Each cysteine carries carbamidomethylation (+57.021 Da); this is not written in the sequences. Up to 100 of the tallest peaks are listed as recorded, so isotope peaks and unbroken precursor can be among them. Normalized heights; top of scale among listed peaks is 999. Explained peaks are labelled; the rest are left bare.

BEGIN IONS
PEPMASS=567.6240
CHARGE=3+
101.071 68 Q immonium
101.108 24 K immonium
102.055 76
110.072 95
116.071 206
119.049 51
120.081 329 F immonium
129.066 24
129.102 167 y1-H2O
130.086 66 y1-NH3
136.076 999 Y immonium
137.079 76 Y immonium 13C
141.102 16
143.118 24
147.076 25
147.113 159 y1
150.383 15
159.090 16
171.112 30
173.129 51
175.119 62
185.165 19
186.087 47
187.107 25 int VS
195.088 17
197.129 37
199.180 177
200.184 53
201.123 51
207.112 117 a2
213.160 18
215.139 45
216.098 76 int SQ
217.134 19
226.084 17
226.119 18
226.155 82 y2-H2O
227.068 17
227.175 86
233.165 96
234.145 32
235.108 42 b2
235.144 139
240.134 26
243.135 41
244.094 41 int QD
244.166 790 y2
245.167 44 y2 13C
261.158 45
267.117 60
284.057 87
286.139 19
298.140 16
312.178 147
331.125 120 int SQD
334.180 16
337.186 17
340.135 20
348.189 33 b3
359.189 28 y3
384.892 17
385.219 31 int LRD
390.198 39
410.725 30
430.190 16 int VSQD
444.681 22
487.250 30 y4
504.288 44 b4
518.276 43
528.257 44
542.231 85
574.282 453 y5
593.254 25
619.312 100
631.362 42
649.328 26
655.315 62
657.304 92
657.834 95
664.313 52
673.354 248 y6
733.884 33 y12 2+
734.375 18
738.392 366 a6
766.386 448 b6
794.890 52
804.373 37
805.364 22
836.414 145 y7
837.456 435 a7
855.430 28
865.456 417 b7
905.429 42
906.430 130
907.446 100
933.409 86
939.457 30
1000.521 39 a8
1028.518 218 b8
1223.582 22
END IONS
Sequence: AYLRDFVYVSQDPK
Confidence: 99%
PTMs: none; Calculated monoisotopic mass: 1699.8570 Da; Precursor mass error: -4.0 ppm; Backbone bonds with an ion: 11 of 13; Species: Danio rerio; Precursor neutral mass: 1699.850 Da; Order not shown by the fragments: A1-Y2, D5-F6

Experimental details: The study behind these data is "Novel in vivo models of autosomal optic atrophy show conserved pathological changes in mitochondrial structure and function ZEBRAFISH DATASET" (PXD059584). The sample was obtained from Danio rerio. Sample details: material: larval heads. Peptides were produced with trypsin as the protease. For these measurements the instrument was Q Exactive. The software merged each recognised isotope cluster into one peak at charge 1.